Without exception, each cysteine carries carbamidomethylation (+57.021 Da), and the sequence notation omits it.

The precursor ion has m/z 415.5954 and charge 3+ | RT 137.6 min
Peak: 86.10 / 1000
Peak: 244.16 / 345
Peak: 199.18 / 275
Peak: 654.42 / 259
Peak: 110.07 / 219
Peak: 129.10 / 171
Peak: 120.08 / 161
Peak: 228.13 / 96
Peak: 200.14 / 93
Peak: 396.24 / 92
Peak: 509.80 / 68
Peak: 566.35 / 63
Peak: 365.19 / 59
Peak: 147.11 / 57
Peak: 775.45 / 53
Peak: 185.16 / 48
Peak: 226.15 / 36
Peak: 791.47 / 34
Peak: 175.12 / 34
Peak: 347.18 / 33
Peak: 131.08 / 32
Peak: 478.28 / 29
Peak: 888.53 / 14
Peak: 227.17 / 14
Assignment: LLNIHPSLLPK
Conf.: 99%
Chemical formula: C59H101N15O14
Calculated monoisotopic mass: 1243.7652 Da
Error: -0.7 ppm
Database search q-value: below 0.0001
Protein match: Phosphoribosylglycinamide formyltransferase (purN, Q88MB0)
Position in protein: 109-119
Protein's organism: Pseudomonas putida
Neutral mass: 1243.764 Da
Stretches of unproven order: N3-I4, P6-S7
Matched peaks:
86.10,imm L/I
244.16,y2+
199.18,a2+
654.42,y6+
110.07,imm H
129.10,y1-H2O+
228.13,internal LN
200.14,internal LN-CO
396.24,y7++
509.80,y9++
566.35,y10++
365.19,internal NIH
147.11,y1+
775.45,b7+
226.15,y2-H2O+
791.47,y7+
478.28,internal LNIH
888.53,b8+
227.17,b2+

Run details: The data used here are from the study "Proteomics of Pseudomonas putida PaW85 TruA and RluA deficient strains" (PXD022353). The sample derives from Pseudomonas putida KT2440. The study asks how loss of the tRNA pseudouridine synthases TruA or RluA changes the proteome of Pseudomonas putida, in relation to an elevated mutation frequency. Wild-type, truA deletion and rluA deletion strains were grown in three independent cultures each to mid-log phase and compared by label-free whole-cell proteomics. Recorded for this sample: strain: PaW85 (KT2440 isogenic); material: whole cells; genotype: rluA deletion; medium: M9 glucose + casamino acids; time: mid-log phase. Proteolysis: trypsin. MS used: LTQ Orbitrap XL.